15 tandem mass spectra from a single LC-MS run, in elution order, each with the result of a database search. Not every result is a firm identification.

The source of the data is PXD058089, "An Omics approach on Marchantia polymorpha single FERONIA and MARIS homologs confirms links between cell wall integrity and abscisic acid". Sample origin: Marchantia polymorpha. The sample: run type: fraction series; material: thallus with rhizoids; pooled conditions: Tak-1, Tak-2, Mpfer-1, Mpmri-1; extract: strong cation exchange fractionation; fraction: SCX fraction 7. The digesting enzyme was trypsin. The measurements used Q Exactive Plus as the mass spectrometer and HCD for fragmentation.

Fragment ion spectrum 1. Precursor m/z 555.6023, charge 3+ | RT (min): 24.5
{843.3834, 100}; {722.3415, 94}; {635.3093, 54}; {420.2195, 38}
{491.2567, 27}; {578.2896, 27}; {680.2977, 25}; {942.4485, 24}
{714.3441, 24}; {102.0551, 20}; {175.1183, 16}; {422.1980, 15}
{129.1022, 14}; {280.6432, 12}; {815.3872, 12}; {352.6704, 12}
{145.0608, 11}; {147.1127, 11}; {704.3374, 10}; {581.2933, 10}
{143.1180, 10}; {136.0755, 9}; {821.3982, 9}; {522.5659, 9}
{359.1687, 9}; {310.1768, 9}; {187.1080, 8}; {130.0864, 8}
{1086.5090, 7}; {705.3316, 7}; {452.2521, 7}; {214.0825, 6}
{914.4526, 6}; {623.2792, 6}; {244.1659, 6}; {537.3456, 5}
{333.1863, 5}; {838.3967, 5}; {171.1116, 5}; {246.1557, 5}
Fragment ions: 175.1183 y1 +R, 246.1557 y2 +A, 333.1863 y3 +S, 420.2195 y4 +S, 491.2567 y5 +A, 578.2896 y6 +S, 635.3093 y7 +G, 722.3415 y8 +S, 821.3982 y9 +V, 171.1116 b2 +AV, 714.3441 b6, 843.3834 b7 +E, 422.1980 b7++, 942.4485 b8 +V, 1086.5090 b10 +SG, 280.6432 y6-H2O++, 704.3374 y8-H2O, 352.6704 y8-H2O++, 143.1180 a2, 815.3872 a7, 914.4526 a8, 145.0608 internal SG, 187.1080 internal VS, 102.0551 imm. E
Likeliest peptide: AVREEEEVSGSASSAR as its M+1 isotope
Confidence: firm, 99%
PTMs: none
Molecular formula: C65H110N22O29
Share of listed intensity explained: 79%
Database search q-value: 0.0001

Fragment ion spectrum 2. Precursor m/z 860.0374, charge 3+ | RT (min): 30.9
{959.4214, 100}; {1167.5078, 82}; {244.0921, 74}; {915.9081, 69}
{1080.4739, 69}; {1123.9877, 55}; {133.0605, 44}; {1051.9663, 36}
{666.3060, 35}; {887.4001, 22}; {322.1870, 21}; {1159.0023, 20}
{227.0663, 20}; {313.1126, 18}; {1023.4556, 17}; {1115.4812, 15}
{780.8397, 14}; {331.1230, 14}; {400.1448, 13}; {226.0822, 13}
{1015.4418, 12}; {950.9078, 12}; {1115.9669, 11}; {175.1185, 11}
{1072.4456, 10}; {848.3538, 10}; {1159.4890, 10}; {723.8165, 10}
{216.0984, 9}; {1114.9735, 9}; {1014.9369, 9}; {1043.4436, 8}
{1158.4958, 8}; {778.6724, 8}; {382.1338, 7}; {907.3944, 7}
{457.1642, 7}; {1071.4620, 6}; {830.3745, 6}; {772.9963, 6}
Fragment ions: 175.1185 y1 +R, 322.1870 y2 +F, 666.3060 y11++, 723.8165 y12++ +D, 780.8397 y13++ +N, 830.3745 y14++ +V, 887.4001 y16++ +GG, 915.9081 y17++ +G, 959.4214 y18++ +S, 1023.4556 y19++ +Q, 1051.9663 y20++ +G, 1080.4739 y21++ +G, 1123.9877 y22++ +S, 1167.5078 y23++ +S, 778.6724 y23+++, 244.0921 b2 +DQ, 331.1230 b3 +S, 907.3944 y17-NH3++, 950.9078 y18-NH3++, 1014.9369 y19-NH3++, 1043.4436 y20-NH3++, 1071.4620 y21-H2O++, 1114.9735 y22-H2O++, 1115.4812 y22-NH3++, 1158.4958 y23-H2O++, 1159.0023 y23-NH3++, 226.0822 b2-H2O, 227.0663 b2-NH3, 313.1126 b3-H2O, 400.1448 b4-H2O, 457.1642 b5-H2O, 216.0984 a2, 1015.4418 y19-NH3++ iso1
Likeliest peptide: DQSSGGQSGGGVNDNGAHREESEFR as its M+1 isotope
Confidence: firm, 99%
PTMs: none
Molecular formula: C100H153N37O44
Share of listed intensity explained: 89%
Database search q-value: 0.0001

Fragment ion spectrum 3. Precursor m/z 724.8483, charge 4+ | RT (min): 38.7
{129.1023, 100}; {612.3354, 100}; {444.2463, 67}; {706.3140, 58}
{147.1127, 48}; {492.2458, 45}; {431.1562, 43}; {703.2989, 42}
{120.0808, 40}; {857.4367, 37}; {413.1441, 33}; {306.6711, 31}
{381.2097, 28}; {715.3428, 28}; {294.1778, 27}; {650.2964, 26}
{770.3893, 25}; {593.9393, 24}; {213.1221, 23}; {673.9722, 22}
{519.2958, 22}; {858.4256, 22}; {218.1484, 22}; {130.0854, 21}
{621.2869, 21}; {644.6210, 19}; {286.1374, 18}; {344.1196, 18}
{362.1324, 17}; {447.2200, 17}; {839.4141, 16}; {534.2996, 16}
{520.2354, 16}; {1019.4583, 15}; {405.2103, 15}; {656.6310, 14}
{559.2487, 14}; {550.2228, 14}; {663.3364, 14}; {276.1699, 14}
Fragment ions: 147.1127 y1 +K, 218.1484 y2 +A, 444.2463 y4 +PE, 612.3354 y6 +PA, 306.6711 y6++, 857.4367 y9 +SGT, 129.1023 y1-H2O, 130.0854 y1-NH3
Likeliest peptide: NDKPVESAAKVEHEEDTSASGTPAPEAK as its M+2 isotope
Confidence: tentative, 60%
Not ruled out: something unlisted [tentative, 40%]

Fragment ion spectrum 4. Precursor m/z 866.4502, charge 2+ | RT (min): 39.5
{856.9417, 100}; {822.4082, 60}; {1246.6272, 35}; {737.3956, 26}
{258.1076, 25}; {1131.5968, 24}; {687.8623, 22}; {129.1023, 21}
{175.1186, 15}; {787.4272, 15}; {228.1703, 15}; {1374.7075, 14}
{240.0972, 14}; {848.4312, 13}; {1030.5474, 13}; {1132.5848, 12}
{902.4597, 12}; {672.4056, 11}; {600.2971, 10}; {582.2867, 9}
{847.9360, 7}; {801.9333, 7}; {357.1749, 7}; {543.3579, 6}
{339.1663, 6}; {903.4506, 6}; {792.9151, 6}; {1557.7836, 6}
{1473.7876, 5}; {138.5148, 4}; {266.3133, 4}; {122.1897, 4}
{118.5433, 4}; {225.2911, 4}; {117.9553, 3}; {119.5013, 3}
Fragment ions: 175.1186 y1 +R, 543.3579 y5, 672.4056 y6 +E, 787.4272 y7 +D, 902.4597 y8 +D, 1030.5474 y9 +K, 1131.5968 y10 +T, 1246.6272 y11 +D, 1374.7075 y12 +K, 687.8623 y12++, 1473.7876 y13 +V, 737.3956 y13++, 258.1076 b2 +EQ, 357.1749 b3 +V, 600.2971 b5 +KD, 792.9151 y14-NH3++, 240.0972 b2-H2O, 339.1663 b3-H2O, 582.2867 b5-H2O, 856.9417 parent-H2O++, 228.1703 internal VK
Likeliest peptide: EQVKDTKDDEIAALR as its M+1 isotope
Confidence: firm, 99%
PTMs: none
Molecular formula: C72H123N21O28
Share of listed intensity explained: 71%
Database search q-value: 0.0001

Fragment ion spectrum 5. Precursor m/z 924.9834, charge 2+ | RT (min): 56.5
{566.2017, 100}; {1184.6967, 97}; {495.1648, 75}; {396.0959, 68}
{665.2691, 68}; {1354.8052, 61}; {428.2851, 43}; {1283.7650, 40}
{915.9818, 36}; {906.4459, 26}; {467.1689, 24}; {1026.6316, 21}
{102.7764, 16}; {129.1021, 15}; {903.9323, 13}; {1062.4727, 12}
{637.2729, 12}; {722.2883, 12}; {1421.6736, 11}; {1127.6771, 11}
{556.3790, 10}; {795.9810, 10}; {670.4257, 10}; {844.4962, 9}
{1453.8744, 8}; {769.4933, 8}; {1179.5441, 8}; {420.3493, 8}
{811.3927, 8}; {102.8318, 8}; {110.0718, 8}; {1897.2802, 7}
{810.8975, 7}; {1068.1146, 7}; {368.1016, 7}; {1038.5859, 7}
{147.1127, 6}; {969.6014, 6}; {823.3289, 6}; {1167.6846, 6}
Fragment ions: 147.1127 y1 +K, 428.2851 y4 +PAI, 556.3790 y5 +K, 670.4257 y6 +N, 769.4933 y7 +V, 969.6014 y9 +TV, 1026.6316 y10 +G, 1127.6771 y11 +T, 1184.6967 y12 +G, 1283.7650 y13 +V, 1354.8052 y14 +A, 1453.8744 y15 +V, 396.0959 b3 +C[Pyro-carbamidomethyl]DH, 495.1648 b4 +V, 566.2017 b5 +A, 665.2691 b6 +V, 722.2883 b7 +G, 823.3289 b8 +T, 1179.5441 b12, 1421.6736 b14 +NK, 129.1021 y1-H2O, 1167.6846 y12-NH3, 1062.4727 b11-H2O, 368.1016 a3, 467.1689 a4, 637.2729 a6, 915.9818 parent-H2O++, 110.0718 imm. H
Likeliest peptide: C[Pyro-carbamidomethyl]DHVAVGTGTVVNKPAIK
Confidence: fair, 70%
Not ruled out: something unlisted [speculative, 30%]

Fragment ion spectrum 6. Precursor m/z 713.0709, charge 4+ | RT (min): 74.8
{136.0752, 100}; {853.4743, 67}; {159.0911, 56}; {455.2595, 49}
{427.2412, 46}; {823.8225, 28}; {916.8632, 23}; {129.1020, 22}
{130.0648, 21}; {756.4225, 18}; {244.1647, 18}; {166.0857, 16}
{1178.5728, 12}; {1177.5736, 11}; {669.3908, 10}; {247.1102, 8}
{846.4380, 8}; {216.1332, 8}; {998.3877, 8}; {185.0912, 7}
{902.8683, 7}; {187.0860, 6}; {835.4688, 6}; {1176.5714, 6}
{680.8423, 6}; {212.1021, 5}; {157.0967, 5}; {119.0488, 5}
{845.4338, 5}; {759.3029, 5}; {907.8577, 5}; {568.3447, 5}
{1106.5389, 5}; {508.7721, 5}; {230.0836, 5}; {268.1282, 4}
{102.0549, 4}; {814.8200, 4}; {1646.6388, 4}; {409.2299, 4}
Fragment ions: 244.1647 y2 +PK, 455.2595 y4 +PN, 568.3447 y5 +I, 669.3908 y6 +T, 756.4225 y7 +S, 853.4743 y8 +P, 427.2412 y8++, 508.7721 y9++ +Y, 216.1332 b2 +SK, 759.3029 b13++, 1646.6388 b14 +E, 823.8225 b14++, 916.8632 b15++ +W, 998.3877 b16++ +Y, 129.1020 y1-H2O, 835.4688 y8-H2O, 814.8200 b14-H2O++, 907.8577 b15-H2O++, 157.0967 internal PS-CO, 185.0912 internal PS, 212.1021 internal PN, 102.0549 imm. E, 136.0752 imm. Y, 159.0911 imm. W
Likeliest peptide: SKKPDDWDEEDDGEWYPSTIPNPK as its M+1 isotope
Confidence: good, 90%
PTMs: none
Molecular formula: C126H178N30O46
Share of listed intensity explained: 80%
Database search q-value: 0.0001

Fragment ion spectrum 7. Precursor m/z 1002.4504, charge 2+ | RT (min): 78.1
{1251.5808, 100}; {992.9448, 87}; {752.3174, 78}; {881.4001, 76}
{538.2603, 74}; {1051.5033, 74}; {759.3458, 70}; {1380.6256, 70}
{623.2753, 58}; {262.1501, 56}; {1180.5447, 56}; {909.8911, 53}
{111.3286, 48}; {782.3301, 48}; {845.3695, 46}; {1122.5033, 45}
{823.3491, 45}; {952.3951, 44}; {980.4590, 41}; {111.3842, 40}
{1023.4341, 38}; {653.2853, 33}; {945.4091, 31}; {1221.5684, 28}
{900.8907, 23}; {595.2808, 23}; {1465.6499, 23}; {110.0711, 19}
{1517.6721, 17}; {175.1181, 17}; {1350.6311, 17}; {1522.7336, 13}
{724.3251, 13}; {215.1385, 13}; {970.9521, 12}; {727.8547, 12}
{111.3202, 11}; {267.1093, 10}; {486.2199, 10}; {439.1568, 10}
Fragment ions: 175.1181 y1 +R, 262.1501 y2 +S, 538.2603 y4 +FE, 653.2853 y5 +D, 782.3301 y6 +E, 881.4001 y7 +V, 980.4590 y8 +V, 1051.5033 y9 +A, 1180.5447 y10 +E, 1251.5808 y11 +A, 1380.6256 y12 +E, 1517.6721 y13 +H, 759.3458 y13++, 845.3695 y15++ +GD, 909.8911 y16++ +E, 945.4091 y17++ +A, 486.2199 b5, 623.2753 b6 +H, 752.3174 b7 +E, 823.3491 b8 +A, 952.3951 b9 +E, 1023.4341 b10 +A, 1122.5033 b11 +V, 1221.5684 b12 +V, 1465.6499 b14 +ED, 900.8907 y16-H2O++, 724.3251 b14-H2O++, 595.2808 a6, 992.9448 parent-H2O++, 267.1093 internal HE, 439.1568 internal EGDH, 110.0711 imm. H
Likeliest peptide: LAEGDHEAEAVVEDFESR as its M+1 isotope
Confidence: firm, 99%
PTMs: none
Molecular formula: C84H127N23O34
Share of listed intensity explained: 89%
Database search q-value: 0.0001

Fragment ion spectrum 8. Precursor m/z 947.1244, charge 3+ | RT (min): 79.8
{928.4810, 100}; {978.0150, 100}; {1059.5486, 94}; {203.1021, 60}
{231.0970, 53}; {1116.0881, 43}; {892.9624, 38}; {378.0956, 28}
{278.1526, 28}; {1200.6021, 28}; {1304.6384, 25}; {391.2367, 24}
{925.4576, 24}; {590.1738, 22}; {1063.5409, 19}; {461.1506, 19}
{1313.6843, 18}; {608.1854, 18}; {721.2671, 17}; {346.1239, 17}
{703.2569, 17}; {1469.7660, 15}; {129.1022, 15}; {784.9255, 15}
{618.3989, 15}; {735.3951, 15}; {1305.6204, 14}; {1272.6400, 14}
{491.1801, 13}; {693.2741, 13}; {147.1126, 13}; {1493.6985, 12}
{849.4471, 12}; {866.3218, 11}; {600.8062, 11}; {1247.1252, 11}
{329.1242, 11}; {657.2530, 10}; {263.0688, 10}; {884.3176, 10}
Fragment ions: 147.1126 y1 +K, 278.1526 y2 +M, 391.2367 y3 +I, 618.3989 y5 +KV, 1063.5409 y9, 1200.6021 y10 +H, 600.8062 y10++, 1313.6843 y11 +L, 1469.7660 y13 +GV, 735.3951 y13++, 784.9255 y14++ +V, 849.4471 y15++ +E, 892.9624 y16++ +S, 928.4810 y17++ +A, 978.0150 y18++ +V, 1059.5486 y19++ +Y, 1116.0881 y20++ +L, 1247.1252 y22++ +DM[Oxidation], 1304.6384 y23++ +D, 231.0970 b2 +TE, 346.1239 b3 +D, 461.1506 b4 +D, 608.1854 b5 +M[Oxidation], 721.2671 b6 +L, 129.1022 y1-H2O, 1272.6400 y23-CH4SO++, 590.1738 b5-H2O, 703.2569 b6-H2O, 866.3218 b7-H2O, 203.1021 a2, 693.2741 a6, 925.4576 parent-CH4SO+++, 263.0688 internal DM[Oxidation], 378.0956 internal DDM[Oxidation], 491.1801 internal DDM[Oxidation]L
Likeliest peptide: TEDDM[Oxidation]LYVASEVGVLHSNEDKVIMK as its M+1 isotope
Confidence: firm, 99%
PTMs: oxidation on M5
Molecular formula: C121H196N30O44S2
Share of listed intensity explained: 94%
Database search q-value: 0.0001

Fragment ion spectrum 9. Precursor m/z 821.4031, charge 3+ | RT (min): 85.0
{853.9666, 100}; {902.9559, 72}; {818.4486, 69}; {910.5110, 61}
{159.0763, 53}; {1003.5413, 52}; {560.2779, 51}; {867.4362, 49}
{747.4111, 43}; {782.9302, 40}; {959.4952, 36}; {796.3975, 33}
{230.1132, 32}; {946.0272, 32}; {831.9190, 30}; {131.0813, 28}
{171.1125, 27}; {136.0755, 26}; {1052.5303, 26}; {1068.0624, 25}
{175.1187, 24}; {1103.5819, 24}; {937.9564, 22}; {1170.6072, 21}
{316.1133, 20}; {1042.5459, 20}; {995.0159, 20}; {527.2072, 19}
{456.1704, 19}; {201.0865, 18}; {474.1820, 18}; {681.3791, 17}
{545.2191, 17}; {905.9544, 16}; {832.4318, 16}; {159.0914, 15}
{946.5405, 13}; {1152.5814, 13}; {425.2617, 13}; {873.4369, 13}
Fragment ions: 175.1187 y1 +R, 560.2779 y6, 796.3975 y15++, 831.9190 y16++ +A, 867.4362 y17++ +A, 902.9559 y18++ +A, 959.4952 y19++ +L, 995.0159 y20++ +A, 1052.5303 y21++ +D, 159.0763 b2 +SA, 230.1132 b3 +A, 474.1820 b5 +ED, 545.2191 b6 +A, 747.4111 y15-H3PO4++, 782.9302 y16-H3PO4++, 818.4486 y17-H3PO4++, 853.9666 y18-H3PO4++, 910.5110 y19-H3PO4++, 946.0272 y20-H3PO4++, 1003.5413 y21-H3PO4++, 1068.0624 y22-H3PO4++, 1103.5819 y23-H3PO4++, 456.1704 b5-H2O, 527.2072 b6-H2O, 131.0813 a2, 171.1125 internal GI, 201.0865 internal AE, 316.1133 internal AED
Likeliest peptide: SAAEDALAAAGIRPSQILS[Phospho]PSGSGR
Confidence: fair, 80%
Not ruled out: something unlisted [speculative, 20%]

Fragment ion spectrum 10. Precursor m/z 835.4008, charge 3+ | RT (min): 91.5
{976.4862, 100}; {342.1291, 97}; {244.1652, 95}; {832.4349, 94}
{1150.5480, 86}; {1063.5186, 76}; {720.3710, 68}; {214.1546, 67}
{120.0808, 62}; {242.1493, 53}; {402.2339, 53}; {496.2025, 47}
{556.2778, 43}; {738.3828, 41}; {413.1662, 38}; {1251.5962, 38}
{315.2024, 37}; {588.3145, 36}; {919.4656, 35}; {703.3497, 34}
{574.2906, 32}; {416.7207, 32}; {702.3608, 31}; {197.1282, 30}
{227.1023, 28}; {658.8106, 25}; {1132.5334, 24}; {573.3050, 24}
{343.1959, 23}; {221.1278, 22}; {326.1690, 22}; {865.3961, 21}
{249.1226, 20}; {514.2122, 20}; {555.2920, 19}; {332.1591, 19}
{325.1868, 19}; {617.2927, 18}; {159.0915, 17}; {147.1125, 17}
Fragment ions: 147.1125 y1 +K, 244.1652 y2 +P, 315.2024 y3 +A, 402.2339 y4 +S, 588.3145 y5 +W, 832.4349 y7 +PF, 416.7207 y7++, 919.4656 y8 +S, 976.4862 y9 +G, 1063.5186 y10 +S, 242.1493 b2 +QL, 343.1959 b3 +T, 738.3828 b6 +FTF, 1150.5480 b10, 1251.5962 b11 +T, 617.2927 y12-H2O++, 325.1868 b3-H2O, 326.1690 b3-NH3, 573.3050 b5-H2O, 574.2906 b5-NH3, 720.3710 b6-H2O, 1132.5334 b10-H2O, 214.1546 a2, 221.1278 internal TF-CO, 227.1023 internal PE, 249.1226 internal TF, 332.1591 internal SPF, 342.1291 internal PED, 413.1662 internal PEDA, 514.2122 internal PEDAT, 120.0808 imm. F, 159.0915 imm. W
Likeliest peptide: QLTFTFPEDATTSSGSPFWSAPK as its M+2 isotope
Confidence: firm, 99%
PTMs: none
Molecular formula: C115H164N26O37
Share of listed intensity explained: 85%
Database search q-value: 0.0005

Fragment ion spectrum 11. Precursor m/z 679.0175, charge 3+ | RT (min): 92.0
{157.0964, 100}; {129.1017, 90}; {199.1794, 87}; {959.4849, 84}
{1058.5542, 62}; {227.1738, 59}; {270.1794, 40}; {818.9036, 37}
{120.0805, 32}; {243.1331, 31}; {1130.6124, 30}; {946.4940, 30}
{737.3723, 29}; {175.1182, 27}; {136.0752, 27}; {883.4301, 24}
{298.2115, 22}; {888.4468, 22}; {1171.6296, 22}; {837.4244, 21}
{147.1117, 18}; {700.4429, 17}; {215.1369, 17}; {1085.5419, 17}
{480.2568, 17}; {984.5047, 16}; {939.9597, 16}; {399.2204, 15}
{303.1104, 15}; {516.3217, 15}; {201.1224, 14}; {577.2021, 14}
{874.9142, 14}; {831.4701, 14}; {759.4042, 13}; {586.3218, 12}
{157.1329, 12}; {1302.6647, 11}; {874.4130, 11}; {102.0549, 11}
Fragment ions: 175.1182 y1 +R, 516.3217 y4 +NVK, 759.4042 y6 +QD, 888.4468 y7 +E, 959.4849 y8 +A, 1058.5542 y9 +V, 1171.6296 y10 +L, 586.3218 y10++, 1302.6647 y11 +M, 737.3723 y13++ +GN, 818.9036 y14++ +Y, 883.4301 y15++ +E, 939.9597 y16++ +L, 157.0964 b1 +[Carbamyl]-L, 270.1794 b2 +L, 399.2204 b3 +E, 874.4130 y15-H2O++, 874.9142 y15-NH3++, 129.1017 a1, 215.1369 internal LE-CO, 243.1331 internal LE, 303.1104 internal GNM, 102.0549 imm. E, 136.0752 imm. Y
Likeliest peptide: [Carbamyl]-LLEYGNMLVAEQDNVKR
Confidence: good, 85%
Not ruled out: something unlisted [speculative, 15%]
PTMs: carbamylation on the N-terminus
Molecular formula: C87H143N25O29S
Precursor error: +5.0 ppm
Share of listed intensity explained: 64%
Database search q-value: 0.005

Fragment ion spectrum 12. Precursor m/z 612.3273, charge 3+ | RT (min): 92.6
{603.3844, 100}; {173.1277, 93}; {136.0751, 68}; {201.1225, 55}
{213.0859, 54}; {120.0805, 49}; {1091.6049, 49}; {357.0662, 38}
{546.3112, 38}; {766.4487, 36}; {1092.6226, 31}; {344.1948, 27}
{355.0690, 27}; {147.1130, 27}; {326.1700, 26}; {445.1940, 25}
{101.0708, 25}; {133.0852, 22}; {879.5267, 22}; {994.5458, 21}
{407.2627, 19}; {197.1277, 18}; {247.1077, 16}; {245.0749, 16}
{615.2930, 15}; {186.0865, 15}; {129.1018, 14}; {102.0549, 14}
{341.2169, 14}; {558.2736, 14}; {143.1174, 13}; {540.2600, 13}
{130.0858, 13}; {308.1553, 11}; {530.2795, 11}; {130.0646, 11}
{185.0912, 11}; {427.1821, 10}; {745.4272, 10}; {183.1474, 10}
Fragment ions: 147.1130 y1 +K, 407.2627 y3 +FL, 603.3844 y5 +PV, 766.4487 y6 +Y, 879.5267 y7 +L, 994.5458 y8 +D, 1091.6049 y9 +P, 546.3112 y9++, 201.1225 b2 +SL, 445.1940 b4 +ED, 558.2736 b5 +L, 615.2930 b6 +G, 129.1018 y1-H2O, 130.0858 y1-NH3, 427.1821 b4-H2O, 540.2600 b5-H2O, 173.1277 a2, 530.2795 a5, 185.0912 internal PD-CO, 186.0865 internal GQ, 197.1277 internal PV, 213.0859 internal PD, 245.0749 internal ED, 326.1700 internal PDL, 344.1948 internal PVF, 101.0708 imm. Q, 102.0549 imm. E, 120.0805 imm. F, 136.0751 imm. Y
Likeliest peptide: SLEDLGQPDLYPVFLK as its M+1 isotope
Confidence: firm, 99%
PTMs: none
Molecular formula: C86H132N18O26
Share of listed intensity explained: 82%
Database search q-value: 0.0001

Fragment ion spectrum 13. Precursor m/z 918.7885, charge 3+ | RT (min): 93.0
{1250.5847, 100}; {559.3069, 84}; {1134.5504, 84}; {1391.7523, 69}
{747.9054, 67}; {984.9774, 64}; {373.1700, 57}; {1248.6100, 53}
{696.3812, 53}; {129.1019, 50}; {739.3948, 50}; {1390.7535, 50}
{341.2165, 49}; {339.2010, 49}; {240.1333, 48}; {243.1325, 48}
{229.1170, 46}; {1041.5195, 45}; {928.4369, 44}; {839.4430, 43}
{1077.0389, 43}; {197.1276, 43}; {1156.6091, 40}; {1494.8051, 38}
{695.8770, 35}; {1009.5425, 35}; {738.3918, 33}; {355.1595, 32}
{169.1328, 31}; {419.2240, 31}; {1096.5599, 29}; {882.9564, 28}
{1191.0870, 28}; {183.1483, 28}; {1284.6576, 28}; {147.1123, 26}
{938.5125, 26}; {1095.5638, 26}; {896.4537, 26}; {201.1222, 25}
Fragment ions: 147.1123 y1 +K, 559.3069 y5, 1250.5847 y12, 928.4369 y17++, 984.9774 y18++ +I, 1041.5195 y19++ +L, 1077.0389 y20++ +A, 1134.5504 y21++ +D, 1191.0870 y22++ +L, 1248.6100 y23++ +D, 373.1700 b4, 129.1019 y1-H2O, 240.1333 b3-H2O, 355.1595 b4-H2O, 341.2165 internal LIN
Likeliest peptide: GSIDLDALINESFKPSSFSGEPSLDK as its M+1 isotope
Confidence: good, 90%
PTMs: none
Molecular formula: C121H189N29O44
Share of listed intensity explained: 45%
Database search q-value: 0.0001

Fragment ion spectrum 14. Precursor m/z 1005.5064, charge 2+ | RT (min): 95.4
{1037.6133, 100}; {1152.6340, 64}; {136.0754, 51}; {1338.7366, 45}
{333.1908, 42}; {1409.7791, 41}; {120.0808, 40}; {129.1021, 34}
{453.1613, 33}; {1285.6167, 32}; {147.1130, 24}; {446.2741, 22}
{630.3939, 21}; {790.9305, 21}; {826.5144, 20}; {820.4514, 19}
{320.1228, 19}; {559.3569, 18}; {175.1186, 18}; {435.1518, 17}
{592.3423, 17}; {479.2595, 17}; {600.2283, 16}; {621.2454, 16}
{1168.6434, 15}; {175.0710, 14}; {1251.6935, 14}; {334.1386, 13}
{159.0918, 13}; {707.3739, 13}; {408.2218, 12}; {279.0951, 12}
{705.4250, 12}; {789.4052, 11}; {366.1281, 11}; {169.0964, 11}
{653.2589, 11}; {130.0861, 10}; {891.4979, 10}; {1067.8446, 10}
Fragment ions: 147.1130 y1 +K, 333.1908 y2 +W, 446.2741 y3 +I, 559.3569 y4 +L, 630.3939 y5 +A, 826.5144 y7 +PV, 1037.6133 y9 +PN, 1152.6340 y10 +D, 1251.6935 y11 +V, 1338.7366 y12 +S, 1409.7791 y13 +A, 175.0710 b2 +SS, 453.1613 b4 +YD, 600.2283 b5 +F, 129.1021 y1-H2O, 130.0861 y1-NH3, 320.1228 b3-H2O, 435.1518 b4-H2O, 653.2589 b6-H2O, 279.0951 internal YD, 334.1386 internal DFA, 366.1281 internal SYD, 408.2218 internal PNPV, 479.2595 internal PNPVA, 592.3423 internal PNPVAL, 120.0808 imm. F, 136.0754 imm. Y, 159.0918 imm. W
Likeliest peptide: SSYDFASVDPNPVALIWK as its M+1 isotope
Confidence: firm, 99%
PTMs: none
Molecular formula: C94H137N21O28
Share of listed intensity explained: 80%
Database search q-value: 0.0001

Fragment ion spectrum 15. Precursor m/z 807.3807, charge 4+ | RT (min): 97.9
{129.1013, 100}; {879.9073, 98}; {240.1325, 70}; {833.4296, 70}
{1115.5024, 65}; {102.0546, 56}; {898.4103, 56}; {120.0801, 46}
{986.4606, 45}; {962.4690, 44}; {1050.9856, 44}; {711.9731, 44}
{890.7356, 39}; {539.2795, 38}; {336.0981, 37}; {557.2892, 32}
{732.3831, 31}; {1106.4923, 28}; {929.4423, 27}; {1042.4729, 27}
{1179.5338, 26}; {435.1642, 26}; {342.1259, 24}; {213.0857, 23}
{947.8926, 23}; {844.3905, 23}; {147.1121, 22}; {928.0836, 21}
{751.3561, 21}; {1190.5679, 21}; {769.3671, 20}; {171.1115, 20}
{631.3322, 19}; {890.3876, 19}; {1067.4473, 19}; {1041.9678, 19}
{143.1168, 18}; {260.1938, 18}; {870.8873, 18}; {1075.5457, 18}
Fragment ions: 147.1121 y1 +K, 260.1938 y2 +L, 631.3322 y5 +NQE, 732.3831 y6 +T, 833.4296 y7 +T, 962.4690 y8 +E, 1075.5457 y9 +L, 844.3905 y14++, 879.9073 y15++ +A, 929.4423 y16++ +V, 986.4606 y17++ +N, 1050.9856 y18++ +E, 1115.5024 y19++ +E, 557.2892 b5, 769.3671 b7 +PD, 898.4103 b8 +E, 129.1013 y1-H2O, 1041.9678 y18-H2O++, 1042.4729 y18-NH3++, 1106.4923 y19-H2O++, 240.1325 b2-H2O, 539.2795 b5-H2O, 751.3561 b7-H2O, 1067.4473 b19-H2O++, 102.0546 a1, 143.1168 internal GL-CO, 171.1115 internal GL, 213.0857 internal PD, 342.1259 internal EPD, 120.0801 imm. F
Likeliest peptide: EKGLEPDEVEENVAQALFDLETTNQELK + a potassium ion in place of a proton (+37.956 Da) (site open)
Confidence: good, 90%